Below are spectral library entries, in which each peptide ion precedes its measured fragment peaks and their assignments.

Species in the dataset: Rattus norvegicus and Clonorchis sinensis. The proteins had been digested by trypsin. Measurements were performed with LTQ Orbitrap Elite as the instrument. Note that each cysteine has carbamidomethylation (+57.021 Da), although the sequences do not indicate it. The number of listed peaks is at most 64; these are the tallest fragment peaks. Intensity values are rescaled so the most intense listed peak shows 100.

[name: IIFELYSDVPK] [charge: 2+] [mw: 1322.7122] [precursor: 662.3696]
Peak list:
(102.055,7%) (E immonium)
(104.053,5%)
(110.072,32%)
(120.082,100%) (F immonium)
(127.087,4%)
(129.103,28%) (y1-18)
(130.066,5%)
(130.088,9%) (y1-17)
(133.044,6%)
(136.077,70%) (Y immonium)
(141.103,9%)
(147.114,23%) (y1)
(155.083,7%)
(157.061,5%)
(157.134,5%)
(158.093,5%)
(159.093,21%)
(166.087,4%)
(169.099,12%)
(173.128,4%)
(175.121,16%)
(183.150,4%)
(185.166,15%)
(187.108,5%)
(189.124,4%)
(197.129,6%) (int. VP)
(199.182,70%) (a2)
(201.124,4%)
(205.097,5%)
(215.140,8%) (int. EL-28)
(217.084,6%)
(226.156,9%) (y2-18)
(227.177,24%) (b2)
(233.166,9%) (int. IF-28)
(243.134,6%) (int. EL)
(244.167,61%) (y2)
(246.129,15%)
(249.125,18%) (int. FE-28)
(249.161,11%) (int. LY-28)
(253.095,5%)
(261.161,5%) (int. IF)
(277.119,39%) (int. FE)
(277.155,9%) (int. LY)
(288.135,5%)
(302.135,5%) (int. SDV)
(310.181,6%)
(329.152,7%)
(343.236,6%) (y3)
(348.123,7%) (int. YSD-18)
(348.187,5%)
(366.133,15%) (int. YSD)
(390.206,22%) (int. IFE)
(390.730,5%)
(404.729,6%)
(444.563,6%)
(479.215,8%) (int. LYSD)
(545.300,5%) (y5)
(708.358,5%) (y6)
(781.461,6%)
(808.454,6%)
(893.535,4%)
(894.535,5%)
(1012.592,5%)
(1013.604,6%)
END
Posterior probability: 99%